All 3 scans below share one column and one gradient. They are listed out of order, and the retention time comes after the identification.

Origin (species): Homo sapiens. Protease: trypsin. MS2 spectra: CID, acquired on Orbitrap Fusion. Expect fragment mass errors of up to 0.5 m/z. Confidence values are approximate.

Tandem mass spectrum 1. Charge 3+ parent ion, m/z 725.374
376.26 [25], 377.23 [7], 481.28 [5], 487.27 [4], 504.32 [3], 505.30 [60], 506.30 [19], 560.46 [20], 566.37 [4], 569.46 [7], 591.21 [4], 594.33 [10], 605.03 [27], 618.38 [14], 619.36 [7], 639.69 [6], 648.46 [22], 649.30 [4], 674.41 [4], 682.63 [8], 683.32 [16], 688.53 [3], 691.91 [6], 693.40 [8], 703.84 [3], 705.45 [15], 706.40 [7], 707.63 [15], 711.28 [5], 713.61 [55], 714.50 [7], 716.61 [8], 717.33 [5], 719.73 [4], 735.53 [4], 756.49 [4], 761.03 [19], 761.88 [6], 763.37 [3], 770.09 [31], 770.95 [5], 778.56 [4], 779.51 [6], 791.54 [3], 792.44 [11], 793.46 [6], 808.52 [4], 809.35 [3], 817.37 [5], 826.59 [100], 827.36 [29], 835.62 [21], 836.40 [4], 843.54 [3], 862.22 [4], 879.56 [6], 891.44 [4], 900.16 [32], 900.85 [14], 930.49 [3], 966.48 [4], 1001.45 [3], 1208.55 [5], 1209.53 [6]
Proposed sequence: (tmt)-FEQEMATAASSSSLEK(tmt)
Estimated confidence: 99%
Ion assignments: y_1 at 376.26; y_2-H2O at 487.27; y_2 at 505.30; b_8-H2O^2 at 560.46; b_9^2 at 605.03; y_3 at 618.38; y_3 isotope at 619.36; b_10^2 at 648.46; b_11^2 at 691.91; y_4 at 705.45; b_4 at 763.37; y_5 at 792.44; y_5 isotope at 793.46; b_14-H2O^2 at 826.59; b_14^2 at 835.62; y_6 at 879.56; b_15^2 at 900.16; y_7 at 966.48; b_9 at 1208.55
tR = 103.0 min

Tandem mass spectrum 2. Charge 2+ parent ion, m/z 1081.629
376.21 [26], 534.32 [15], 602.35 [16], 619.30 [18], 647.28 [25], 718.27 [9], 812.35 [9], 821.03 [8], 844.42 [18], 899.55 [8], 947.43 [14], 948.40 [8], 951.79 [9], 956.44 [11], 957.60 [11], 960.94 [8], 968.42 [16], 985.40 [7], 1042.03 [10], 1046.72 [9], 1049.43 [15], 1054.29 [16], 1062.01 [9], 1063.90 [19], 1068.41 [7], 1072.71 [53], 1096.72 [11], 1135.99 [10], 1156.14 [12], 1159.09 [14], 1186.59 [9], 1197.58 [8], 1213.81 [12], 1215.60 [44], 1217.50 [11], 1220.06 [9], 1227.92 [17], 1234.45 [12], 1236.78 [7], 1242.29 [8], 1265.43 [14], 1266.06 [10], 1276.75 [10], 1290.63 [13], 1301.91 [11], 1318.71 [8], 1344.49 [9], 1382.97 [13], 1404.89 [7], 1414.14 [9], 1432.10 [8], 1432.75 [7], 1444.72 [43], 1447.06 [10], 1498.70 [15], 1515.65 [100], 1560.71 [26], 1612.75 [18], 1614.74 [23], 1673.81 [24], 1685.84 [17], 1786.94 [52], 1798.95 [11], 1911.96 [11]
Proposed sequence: HILLAVANDEELNQLLK(tmt)
Estimated confidence: 90%
Ion assignments: y_1 at 376.21; y_3 at 602.35; a_6 at 619.30; b_6 at 647.28; b_7 at 718.27; y_5 at 844.42; b_9 at 947.43; b_9 isotope at 948.40; y_15^2 at 956.44; y_6 at 957.60; p-H2O^2 at 1072.71; y_8-H2O at 1197.58; y_8 at 1215.60; a_12 at 1290.63; b_12 at 1318.71; b_13 at 1432.75; y_10 at 1444.72; y_11-NH3 at 1498.70; y_11 at 1515.65; b_14 at 1560.71; y_12 at 1614.74; b_15 at 1673.81; y_13 at 1685.84; b_16 at 1786.94; y_14 at 1798.95; y_15 at 1911.96
tR = 150.1 min

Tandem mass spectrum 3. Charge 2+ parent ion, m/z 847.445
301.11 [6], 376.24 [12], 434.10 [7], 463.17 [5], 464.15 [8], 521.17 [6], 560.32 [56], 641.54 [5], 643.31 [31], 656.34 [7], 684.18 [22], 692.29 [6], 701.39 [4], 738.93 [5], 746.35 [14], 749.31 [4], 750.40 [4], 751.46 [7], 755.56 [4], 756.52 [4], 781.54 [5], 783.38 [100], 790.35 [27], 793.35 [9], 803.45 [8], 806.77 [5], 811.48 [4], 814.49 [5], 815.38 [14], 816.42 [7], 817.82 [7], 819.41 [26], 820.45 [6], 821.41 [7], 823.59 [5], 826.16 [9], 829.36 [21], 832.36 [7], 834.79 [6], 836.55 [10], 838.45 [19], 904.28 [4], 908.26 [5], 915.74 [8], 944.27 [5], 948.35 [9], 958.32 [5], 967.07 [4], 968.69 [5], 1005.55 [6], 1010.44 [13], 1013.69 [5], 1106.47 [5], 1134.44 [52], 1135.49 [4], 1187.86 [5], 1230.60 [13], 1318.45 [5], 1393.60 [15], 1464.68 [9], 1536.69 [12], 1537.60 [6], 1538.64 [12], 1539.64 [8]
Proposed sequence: (tmt)-AYGYYTGEPSK(tmt)
Estimated confidence: 99%
Ion assignments: b_1 at 301.11; y_1 at 376.24; y_2 at 463.17; b_2 at 464.15; b_3 at 521.17; y_3 at 560.32; a_4 at 656.34; b_4 at 684.18; y_5 at 746.35; a_5 at 819.41; b_5-H2O or y_6-H2O at 829.36; p-H2O^2 at 838.45; b_6 at 948.35; b_7 at 1005.55; y_7 at 1010.44; a_8 at 1106.47; b_8 at 1134.44; b_8 isotope at 1135.49; y_9 at 1230.60; b_10 at 1318.45; y_10 at 1393.60
tR = 54.7 min